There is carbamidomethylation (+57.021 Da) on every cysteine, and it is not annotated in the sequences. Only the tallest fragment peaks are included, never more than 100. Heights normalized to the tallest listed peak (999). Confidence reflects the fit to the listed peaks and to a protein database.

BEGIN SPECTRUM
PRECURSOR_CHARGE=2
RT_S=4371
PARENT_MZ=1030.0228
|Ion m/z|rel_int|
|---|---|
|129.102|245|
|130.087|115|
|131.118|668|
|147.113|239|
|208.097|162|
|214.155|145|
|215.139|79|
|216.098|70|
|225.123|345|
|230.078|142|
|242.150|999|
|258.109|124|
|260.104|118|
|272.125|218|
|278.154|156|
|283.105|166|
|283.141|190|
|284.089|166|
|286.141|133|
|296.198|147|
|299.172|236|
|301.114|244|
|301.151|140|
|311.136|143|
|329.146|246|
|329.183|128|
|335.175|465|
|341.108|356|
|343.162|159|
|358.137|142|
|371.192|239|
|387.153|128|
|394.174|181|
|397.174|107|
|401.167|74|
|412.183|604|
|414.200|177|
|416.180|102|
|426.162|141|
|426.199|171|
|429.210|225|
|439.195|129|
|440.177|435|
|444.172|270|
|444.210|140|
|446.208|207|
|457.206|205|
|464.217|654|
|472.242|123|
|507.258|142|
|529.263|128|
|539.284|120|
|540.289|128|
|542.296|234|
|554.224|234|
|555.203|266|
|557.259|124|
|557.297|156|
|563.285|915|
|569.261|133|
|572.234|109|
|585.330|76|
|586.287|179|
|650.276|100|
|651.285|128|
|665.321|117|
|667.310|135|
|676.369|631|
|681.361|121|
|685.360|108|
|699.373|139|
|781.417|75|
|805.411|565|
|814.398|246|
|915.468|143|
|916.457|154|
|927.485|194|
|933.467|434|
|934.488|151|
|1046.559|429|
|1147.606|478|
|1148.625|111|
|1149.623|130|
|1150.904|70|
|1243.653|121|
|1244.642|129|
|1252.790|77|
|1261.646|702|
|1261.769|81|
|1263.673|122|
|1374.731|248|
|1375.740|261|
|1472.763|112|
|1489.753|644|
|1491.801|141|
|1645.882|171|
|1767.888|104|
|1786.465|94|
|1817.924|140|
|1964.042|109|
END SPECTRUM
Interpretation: IQGDGVDINTLQEIVEGMK
Estimated confidence: 99%
Molecular formula: C87H147N23O32S
Precursor mass error: +0.4 ppm
Protein match: Nicotinamide phosphoribosyltransferase (NAMPT, P43490)
Residues: 351-369
Species: Homo sapiens
Neutral mass: 2058.031 Da
Marked peaks: b2 at 242.15 | y5 at 563.29 | y11 at 1261.65 | y4 at 464.22 | y13 at 1489.75 | y6 at 676.37 | y7 at 805.41 | y10 at 1147.61 | y3 at 335.18 | y8 at 933.47 | y9 at 1046.56 | b2-17 at 225.12 | y12 13C at 1375.74 | y12 at 1374.73 | int GDGV at 329.15 | y1-18 at 129.10 | int QGD at 301.11 | int LQE at 371.19 | y1 at 147.11 | b3 at 299.17 | int DGV at 272.13 | y4-18 at 446.21 | b4 at 414.20 | int DIN at 343.16 | y2 at 278.15 | y8-17 at 916.46 | a2 at 214.16 | y8-18 at 915.47 | int GDG at 230.08 | int QGDG at 358.14 | int DINT at 444.21 | b7-18 at 667.31 | int VEG at 286.14 | int DGVD at 387.15 | int INT at 329.18 | int QE at 258.11 | int TLQE at 472.24 | y11-18 at 1243.65 | y1-17 at 130.09 | b4-17 at 397.17 | int TL at 215.14 | int NT at 216.10

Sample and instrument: The sample originates from Homo sapiens. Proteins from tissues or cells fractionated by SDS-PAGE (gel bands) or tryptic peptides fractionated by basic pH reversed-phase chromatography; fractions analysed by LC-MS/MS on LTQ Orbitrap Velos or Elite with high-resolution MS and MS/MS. The sample: clinical group: histologically normal; time: adult; material: monocytes; extract: basic reversed-phase peptide fractionation; method: basic reversed-phase fractionation, LTQ Orbitrap Elite; fraction: 25. Fragmented by HCD.